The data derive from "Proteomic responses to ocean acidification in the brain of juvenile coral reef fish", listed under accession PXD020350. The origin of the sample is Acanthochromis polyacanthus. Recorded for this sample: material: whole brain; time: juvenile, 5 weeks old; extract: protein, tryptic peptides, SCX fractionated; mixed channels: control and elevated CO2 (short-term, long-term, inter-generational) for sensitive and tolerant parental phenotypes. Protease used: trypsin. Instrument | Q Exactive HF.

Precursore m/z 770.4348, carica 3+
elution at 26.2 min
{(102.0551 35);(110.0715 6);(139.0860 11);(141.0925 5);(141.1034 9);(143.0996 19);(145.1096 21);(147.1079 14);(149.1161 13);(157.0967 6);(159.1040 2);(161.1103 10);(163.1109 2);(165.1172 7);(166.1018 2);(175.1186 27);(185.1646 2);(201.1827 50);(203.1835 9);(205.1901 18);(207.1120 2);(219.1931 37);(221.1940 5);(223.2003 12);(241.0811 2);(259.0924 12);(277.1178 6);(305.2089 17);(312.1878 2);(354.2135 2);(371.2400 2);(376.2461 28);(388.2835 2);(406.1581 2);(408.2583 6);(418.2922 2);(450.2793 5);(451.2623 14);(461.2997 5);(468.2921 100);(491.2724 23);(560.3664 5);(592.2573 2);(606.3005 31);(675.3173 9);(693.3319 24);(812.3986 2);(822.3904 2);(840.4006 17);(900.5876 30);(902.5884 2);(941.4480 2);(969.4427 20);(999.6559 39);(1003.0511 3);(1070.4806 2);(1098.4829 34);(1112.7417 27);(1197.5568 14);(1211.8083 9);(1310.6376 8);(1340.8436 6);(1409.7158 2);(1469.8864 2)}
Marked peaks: y4 = 468.2921 | y6 = 999.6559 | imm E = 102.0551 | b7 = 1098.4829 | b3 = 606.3005 | y5 = 900.5876 | b1 = 376.2461 | y7 = 1112.7417 | y1 = 175.1186 | b4 = 693.3319 | b2 = 491.2724 | b6 = 969.4427 | b5 = 840.4006 | whole tag = 305.2089 | b8 = 1197.5568 | y4-NH3 = 451.2623 | internal-EE = 259.0924 | b4-H2O = 675.3173 | y8 = 1211.8083 | b9 = 1310.6376 | y9 = 1340.8436 | internal-FE = 277.1178 | y4-H2O = 450.2793 | b5-H2O = 822.3904 | y3 = 371.2400 | b10 = 1409.7158 | internal-EE-H2O = 241.0811 | a6 = 941.4480 | y3-NH3 = 354.2135 | y10 = 1469.8864 | internal-FEE = 406.1581
Suggested sequence: [+304.2054]-ADDSFEEVIVK[+304.2054]PPVR (0.99)
Monoisotopic mass: 2308.2888 Da; Intensity explained: 65%; Protein's organism: Acanthochromis polyacanthus